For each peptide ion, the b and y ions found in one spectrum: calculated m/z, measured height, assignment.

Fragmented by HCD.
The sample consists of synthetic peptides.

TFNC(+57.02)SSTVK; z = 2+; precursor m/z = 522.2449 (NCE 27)
147.113 90 y1
246.181 10 y2
249.123 200 b2
347.229 20 y3
363.166 20 b3
398.187 70 y7 2+
434.261 30 y4
471.721 110 y8 2+
521.293 90 y5
681.324 180 y6
795.367 999 y7
942.435 50 y8

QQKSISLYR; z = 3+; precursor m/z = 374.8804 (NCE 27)
175.119 130 y1
226.137 30 y3 2+
257.124 10 b2
269.653 40 y4 2+
338.182 629 y2
385.219 10 b3
433.758 40 y7 2+
451.266 470 y3
472.251 60 b4
538.298 999 y4
651.382 60 y5
738.414 80 y6

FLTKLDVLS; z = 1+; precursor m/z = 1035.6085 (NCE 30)
219.134 50 y2
261.160 360 b2
362.207 280 b3
490.302 220 b4
603.386 589 b5
674.408 170 y6
718.413 999 b6
775.456 120 y7
817.482 829 b7
930.566 519 b8

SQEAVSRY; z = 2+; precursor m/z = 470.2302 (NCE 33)
182.081 100 y1
216.098 400 b2
338.182 30 y2
345.140 90 b3
416.178 20 b4
425.214 250 y3
524.283 250 y4
595.320 490 y5
724.362 999 y6
758.379 10 b7

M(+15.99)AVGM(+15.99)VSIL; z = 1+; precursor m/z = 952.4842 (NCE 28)
219.080 210 b2
245.186 30 y2
318.148 599 b3
375.170 260 b4
431.286 60 y4
522.205 869 b5
578.322 50 y5
621.273 999 b6
635.343 150 y6
708.305 420 b7
734.412 130 y7
821.390 340 b8

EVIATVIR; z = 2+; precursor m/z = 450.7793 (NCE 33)
175.119 160 y1
229.118 190 b2
288.203 90 y2
342.202 20 b3
387.271 150 y3
488.319 509 y4
559.356 999 y5
672.440 669 y6
771.509 10 y7

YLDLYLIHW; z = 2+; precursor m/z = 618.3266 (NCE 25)
205.097 30 y1
277.155 370 b2
342.156 310 y2
392.182 400 b3
455.240 100 y3
505.266 110 b4
516.282 10 b8 2+
536.795 10 y8 2+
568.324 150 y4
668.329 40 b5
731.388 350 y5
781.413 30 b6
844.472 180 y6
894.497 10 b7
959.499 999 y7
1031.556 20 b8
1072.583 140 y8

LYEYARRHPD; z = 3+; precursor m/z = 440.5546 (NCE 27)
134.045 20 y1
231.098 20 y2
277.155 30 b2
457.733 70 y7 2+
522.255 639 y8 2+
545.283 20 b8 2+
603.786 999 y9 2+

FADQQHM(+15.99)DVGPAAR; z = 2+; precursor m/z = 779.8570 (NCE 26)
175.119 420 y1
219.113 240 b2
414.246 220 y4
471.267 889 y5
485.232 330 y9 2+
570.336 859 y6
613.291 629 y11 2+
670.804 999 y12 2+
685.363 529 y7
727.316 460 b6
832.398 609 y8
969.457 649 y9
989.378 659 b8
1088.447 549 b9
1097.516 230 y10
1145.468 310 b10